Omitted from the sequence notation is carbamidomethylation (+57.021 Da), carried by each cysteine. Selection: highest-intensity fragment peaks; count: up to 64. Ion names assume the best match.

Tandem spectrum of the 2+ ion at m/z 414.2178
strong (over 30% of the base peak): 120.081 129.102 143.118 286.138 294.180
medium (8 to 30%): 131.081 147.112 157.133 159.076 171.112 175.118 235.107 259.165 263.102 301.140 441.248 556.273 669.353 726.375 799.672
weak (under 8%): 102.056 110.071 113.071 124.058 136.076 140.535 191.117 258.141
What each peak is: y1 at 147.112; y2 at 294.180; y3 at 441.248; y4 at 556.273; y5 at 669.353; y6 at 726.375; b2 at 159.076; y1-H2O at 129.102; a2 at 131.081; GI-CO internal at 143.118; GI internal at 171.112; DF-CO internal at 235.107; DF internal at 263.102; GID internal at 286.138; imm. F at 120.081
Interpretation: TGIDFFK, 99%
Formula: C40H58N8O11
Precursor mass error: -1.8 ppm
Explained intensity: 79%
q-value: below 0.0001
Order not fixed by the main ion series: none

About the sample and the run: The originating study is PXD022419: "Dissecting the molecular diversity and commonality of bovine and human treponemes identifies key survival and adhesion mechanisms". Experimental condition: material: cell pellet. Proteolytic enzyme: trypsin. Instrument: Q Exactive.